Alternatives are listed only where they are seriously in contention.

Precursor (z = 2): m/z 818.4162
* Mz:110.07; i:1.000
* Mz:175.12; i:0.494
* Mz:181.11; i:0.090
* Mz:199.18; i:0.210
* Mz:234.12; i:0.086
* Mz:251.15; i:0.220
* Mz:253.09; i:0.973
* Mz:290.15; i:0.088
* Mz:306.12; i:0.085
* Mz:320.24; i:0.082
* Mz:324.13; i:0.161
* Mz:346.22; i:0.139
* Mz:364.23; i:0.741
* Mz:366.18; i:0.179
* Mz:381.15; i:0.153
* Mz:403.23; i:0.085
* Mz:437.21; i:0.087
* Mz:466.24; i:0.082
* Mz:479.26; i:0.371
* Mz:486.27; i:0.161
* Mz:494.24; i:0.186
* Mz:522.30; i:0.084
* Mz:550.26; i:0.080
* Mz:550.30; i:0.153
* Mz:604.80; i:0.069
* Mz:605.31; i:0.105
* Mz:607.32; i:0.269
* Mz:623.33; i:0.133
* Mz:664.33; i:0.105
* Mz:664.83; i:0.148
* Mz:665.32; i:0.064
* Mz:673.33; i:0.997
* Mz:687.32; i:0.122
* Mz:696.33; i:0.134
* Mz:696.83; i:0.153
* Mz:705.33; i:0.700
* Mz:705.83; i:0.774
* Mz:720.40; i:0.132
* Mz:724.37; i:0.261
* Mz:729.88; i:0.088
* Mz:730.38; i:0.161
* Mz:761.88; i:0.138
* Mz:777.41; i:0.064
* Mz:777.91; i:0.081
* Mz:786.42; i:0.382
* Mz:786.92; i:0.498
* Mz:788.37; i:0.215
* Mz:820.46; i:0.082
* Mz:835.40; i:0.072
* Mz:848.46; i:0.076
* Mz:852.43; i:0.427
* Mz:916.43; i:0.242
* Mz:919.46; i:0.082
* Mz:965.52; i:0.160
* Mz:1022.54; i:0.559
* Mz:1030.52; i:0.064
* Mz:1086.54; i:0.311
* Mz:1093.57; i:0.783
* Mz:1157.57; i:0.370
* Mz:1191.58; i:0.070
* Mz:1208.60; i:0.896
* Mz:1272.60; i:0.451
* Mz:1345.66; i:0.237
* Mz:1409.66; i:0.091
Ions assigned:
y(1) +R 175.12
y(2) +D 290.15
y(3) +L 403.23
y(4) +M[Oxidation] 550.26
y(5) +H 687.32
y(6) +T 788.37
y(7) +Q 916.43
y(9) +GI 1086.54
y(10) +A 1157.57
y(11) +D 1272.60
y(12) +H 1409.66
y(12)²⁺ 705.33
y(13)²⁺ +L 761.88
b(3) +ILH 364.23
b(4) +D 479.26
b(5) +A 550.30
b(6) +G 607.32
b(7) +I 720.40
b(8) +Q 848.46
y(4)-CH4SO 486.27
y(5)-CH4SO 623.33
y(6)-CH4SO 724.37
y(7)-CH4SO 852.43
y(8)-CH4SO 965.52
y(9)-CH4SO 1022.54
y(10)-CH4SO 1093.57
y(11)-CH4SO 1208.60
y(12)-CH4SO 1345.66
y(12)-CH4SO²⁺ 673.33
y(12)-H2O²⁺ 696.33
y(12)-NH3²⁺ 696.83
y(13)-CH4SO²⁺ 729.88
b(3)-H2O 346.22
a(2) 199.18
a(5) 522.30
precursor-CH4SO²⁺ 786.42
int. LH 251.15
int. HD 253.09
int. HDA 324.13
int. LHD 366.18
int. HDAG 381.15
int. LHDA 437.21
H immonium 110.07
y(12)²⁺ M+1 705.83
precursor-CH4SO²⁺ M+1 786.92
Matches:
#1 ILHDAGIQTHM[Oxidation]LDR 0.99
Modified residues: oxidation on M11
Error: -1.2 ppm

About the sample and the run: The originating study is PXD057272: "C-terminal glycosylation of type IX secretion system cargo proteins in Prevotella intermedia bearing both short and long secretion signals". The sample is from Prevotella intermedia ATCC 25611 = DSM 20706. The sample: strain: ATCC 25611; medium: brain-heart infusion and tryptic soy broth with hemin, vitamin K and cysteine; time: 24 h growth. Protease used: trypsin. MS used: Orbitrap Fusion Lumos.